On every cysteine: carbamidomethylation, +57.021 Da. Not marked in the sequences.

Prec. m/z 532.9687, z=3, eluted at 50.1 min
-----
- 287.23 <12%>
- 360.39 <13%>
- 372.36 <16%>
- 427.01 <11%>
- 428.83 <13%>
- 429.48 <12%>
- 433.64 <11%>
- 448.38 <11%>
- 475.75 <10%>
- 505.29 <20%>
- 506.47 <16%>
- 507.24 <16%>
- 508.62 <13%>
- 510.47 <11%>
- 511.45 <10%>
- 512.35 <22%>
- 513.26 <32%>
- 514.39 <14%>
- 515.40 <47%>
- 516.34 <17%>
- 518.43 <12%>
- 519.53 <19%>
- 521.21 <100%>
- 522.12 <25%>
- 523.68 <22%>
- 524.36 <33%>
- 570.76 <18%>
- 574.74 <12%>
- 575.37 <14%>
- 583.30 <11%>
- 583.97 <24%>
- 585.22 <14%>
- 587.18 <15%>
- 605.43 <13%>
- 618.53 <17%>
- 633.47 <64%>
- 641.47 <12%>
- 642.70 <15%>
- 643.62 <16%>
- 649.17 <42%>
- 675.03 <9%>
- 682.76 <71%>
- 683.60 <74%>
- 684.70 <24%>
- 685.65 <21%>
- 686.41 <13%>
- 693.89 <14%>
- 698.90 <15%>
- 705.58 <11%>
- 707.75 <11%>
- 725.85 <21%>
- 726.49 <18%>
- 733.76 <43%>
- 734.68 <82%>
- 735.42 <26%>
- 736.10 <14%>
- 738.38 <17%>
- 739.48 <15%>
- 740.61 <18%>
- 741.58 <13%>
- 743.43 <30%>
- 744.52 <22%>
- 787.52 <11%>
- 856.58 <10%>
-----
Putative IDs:
1. KTNLALVIGTHSWR picked at isotope +1 65%
2. KTN[+0.9840]LALVIGTHSWR 15%
Deamidation and a 13C precursor both add about 1 Da.
Labelled peaks under the best match: y13^2 = 734.68, y12^2 = 683.60, y6 = 743.43, b7 = 740.61, y7^2 = 428.83, b6 = 641.47, y3 = 448.38, y7 = 856.58

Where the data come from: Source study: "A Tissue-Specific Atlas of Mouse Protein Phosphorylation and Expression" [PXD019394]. The biological material was derived from Mus musculus. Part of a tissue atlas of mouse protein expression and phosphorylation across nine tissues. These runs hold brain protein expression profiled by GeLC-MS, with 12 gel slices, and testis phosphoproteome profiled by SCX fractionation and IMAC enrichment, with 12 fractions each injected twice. Sample conditions: run type: fraction series; material: brain; extract: whole proteome, in-gel tryptic digest; fraction: 3. Proteins were subjected to digestion with trypsin. Fragment spectra were generated by CID and measured on LTQ Orbitrap. Low-resolution MS/MS; allow 0.5 m/z on fragment masses.